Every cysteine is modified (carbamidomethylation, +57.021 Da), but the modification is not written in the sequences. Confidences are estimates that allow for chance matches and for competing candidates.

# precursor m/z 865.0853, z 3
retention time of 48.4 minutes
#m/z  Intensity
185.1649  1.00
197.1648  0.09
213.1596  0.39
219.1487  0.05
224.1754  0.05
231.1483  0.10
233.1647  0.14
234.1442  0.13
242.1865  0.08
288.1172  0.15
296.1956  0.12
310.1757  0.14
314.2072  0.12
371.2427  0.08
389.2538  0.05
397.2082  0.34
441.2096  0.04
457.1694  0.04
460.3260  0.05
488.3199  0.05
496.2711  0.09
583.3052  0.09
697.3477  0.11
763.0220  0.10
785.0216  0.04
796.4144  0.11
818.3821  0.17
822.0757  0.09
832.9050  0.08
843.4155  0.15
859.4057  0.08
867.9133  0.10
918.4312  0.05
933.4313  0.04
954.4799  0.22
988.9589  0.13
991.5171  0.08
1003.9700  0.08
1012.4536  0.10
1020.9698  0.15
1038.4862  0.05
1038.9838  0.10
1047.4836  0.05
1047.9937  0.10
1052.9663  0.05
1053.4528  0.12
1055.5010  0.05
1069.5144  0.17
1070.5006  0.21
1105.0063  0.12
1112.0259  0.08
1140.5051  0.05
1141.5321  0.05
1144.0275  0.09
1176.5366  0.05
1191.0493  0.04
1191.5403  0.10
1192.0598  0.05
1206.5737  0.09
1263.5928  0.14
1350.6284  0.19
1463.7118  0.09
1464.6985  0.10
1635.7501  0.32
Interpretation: VITADSGNTVGDLSGHN(deam)GTVNSVSYK (confidence 0.99)
Monoisotopic mass: 2592.2304 Da | Mass error: +1.4 ppm | Share of listed intensity explained: 63% | Bond coverage: 20 of 25 | Species: Dreissena polymorpha | Precursor neutral mass: 2592.234 Da
Fragment matches: a2 (185.1649) | b2 (213.1596) | int. TAD (288.1172) | b3-H2O (296.1956) | y2 (310.1757) | b3 (314.2072) | y3 (397.2082) | y4 (496.2711) | y5 (583.3052) | y6 (697.3477) | y7 (796.4144) | y16++ (818.3821) | b9 (859.4057) | y17++ (867.9133) | y18++ (918.4312) | y9 (954.4799) | y20++ (1003.9700) | y21-H2O++ (1038.4862) | y21-NH3++ (1038.9838) | y21++ (1047.4836) | y21++ isotope (1047.9937) | y10 (1069.5144) | y22++ (1105.0063) | y23++ (1140.5051) | y24++ (1191.0493) | y11 (1206.5737) | y12 (1263.5928) | y13 (1350.6284) | y14 (1463.7118) | y16 (1635.7501)

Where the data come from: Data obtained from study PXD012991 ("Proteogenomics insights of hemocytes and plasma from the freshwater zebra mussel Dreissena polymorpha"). The sample derives from Dreissena polymorpha. Peptides were generated by digestion with trypsin. Note that the instrument was Q Exactive.